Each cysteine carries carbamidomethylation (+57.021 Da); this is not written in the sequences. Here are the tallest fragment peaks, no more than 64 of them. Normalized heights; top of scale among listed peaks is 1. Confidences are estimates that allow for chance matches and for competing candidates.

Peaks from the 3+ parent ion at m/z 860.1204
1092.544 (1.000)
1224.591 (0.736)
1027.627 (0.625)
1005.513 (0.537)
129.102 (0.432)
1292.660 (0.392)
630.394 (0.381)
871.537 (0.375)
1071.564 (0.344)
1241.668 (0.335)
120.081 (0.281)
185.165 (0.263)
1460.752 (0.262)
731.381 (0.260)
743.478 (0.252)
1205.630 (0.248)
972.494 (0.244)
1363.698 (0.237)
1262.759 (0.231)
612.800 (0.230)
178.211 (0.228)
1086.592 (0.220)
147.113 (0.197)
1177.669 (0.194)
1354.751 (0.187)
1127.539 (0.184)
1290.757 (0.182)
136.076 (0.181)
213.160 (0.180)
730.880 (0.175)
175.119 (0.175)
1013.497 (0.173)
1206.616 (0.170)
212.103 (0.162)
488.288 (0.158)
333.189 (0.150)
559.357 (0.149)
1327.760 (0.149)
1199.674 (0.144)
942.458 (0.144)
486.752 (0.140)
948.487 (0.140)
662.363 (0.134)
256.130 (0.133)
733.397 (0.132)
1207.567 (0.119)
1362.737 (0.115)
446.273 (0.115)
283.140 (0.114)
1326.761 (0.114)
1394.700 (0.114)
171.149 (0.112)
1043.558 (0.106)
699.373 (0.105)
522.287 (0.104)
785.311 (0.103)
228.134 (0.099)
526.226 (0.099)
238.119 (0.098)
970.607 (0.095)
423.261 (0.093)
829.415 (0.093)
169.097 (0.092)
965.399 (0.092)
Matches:
1. VVQM[Oxidation]GLRDGVIGLPNANEFEYIK (confidence 0.99)
Chemical formula: C115H184N30O35S | Theoretical neutral mass: 2577.3261 Da | Mass error: +5.1 ppm | Matched intensity: 42% | Bond coverage: 11 of 22 | Observed mass: 2577.339 Da
Annotated peaks: 1224.591 is y10, 1005.513 is b19-NH3^2, 129.102 is y1-H2O, 1071.564 is b10, 1241.668 is b12, 120.081 is Imm-F, 972.494 is b9, 612.800 is y10^2, 147.113 is y1, 1177.669 is b12-CH4SO, 1354.751 is b13, 1127.539 is y9, 1290.757 is b13-CH4SO, 136.076 is Imm-Y, 1013.497 is y8, 1327.760 is a13 iso1, 942.458 is y7, 486.752 is b9^2, 1207.567 is y10-NH3, 283.140 is internal PNA, 1326.761 is a13, 1394.700 is y12, 171.149 is a2, 1043.558 is a10, 699.373 is y5, 526.226 is internal PNANE, 423.261 is y3

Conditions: The sample was sourced from Borreliella burgdorferi. The sample: run type: fraction series; strain: B31-5A4; extract: total proteome, high pH reversed-phase fractionation; fraction: fraction 6.